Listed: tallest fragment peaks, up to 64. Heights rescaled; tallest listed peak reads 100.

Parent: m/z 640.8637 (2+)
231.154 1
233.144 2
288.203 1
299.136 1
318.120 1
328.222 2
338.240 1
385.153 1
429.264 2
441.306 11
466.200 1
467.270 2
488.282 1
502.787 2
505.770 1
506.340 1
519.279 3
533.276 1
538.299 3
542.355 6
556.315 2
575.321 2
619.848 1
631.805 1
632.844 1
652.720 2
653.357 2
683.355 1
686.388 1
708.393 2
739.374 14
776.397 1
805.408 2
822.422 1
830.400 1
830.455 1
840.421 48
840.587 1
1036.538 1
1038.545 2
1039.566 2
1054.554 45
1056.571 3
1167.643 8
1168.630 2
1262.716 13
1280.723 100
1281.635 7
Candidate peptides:
1. LLK[+86.0368]TSNSYLR | 90%
Mods: hydroxyisobutyrylation on K3; Monoisotopic mass: 1279.7136 Da; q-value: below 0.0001; Source protein: AP-1 complex subunit gamma-1 (Ap1g1, P22892); Residues: 145-154; Taxon: Mus musculus; Order not shown by the fragments: S5-N6, L9-R10
Explained peaks:
288.203,y_2
328.222,int LK[+86.0368]
441.306,b_3
538.299,y_4
542.355,b_4
575.321,y_9-H2O++
739.374,y_6
830.455,b_7
840.421,y_7
1036.538,y_8-H2O
1054.554,y_8
1167.643,y_9
1280.723,p

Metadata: The analysed material came from Mus musculus. Recorded for this sample: material: kidney. The peptides result from digestion with trypsin. Instrument: timsTOF Pro. Charge deconvolution was applied to those fragments whose charge was readable.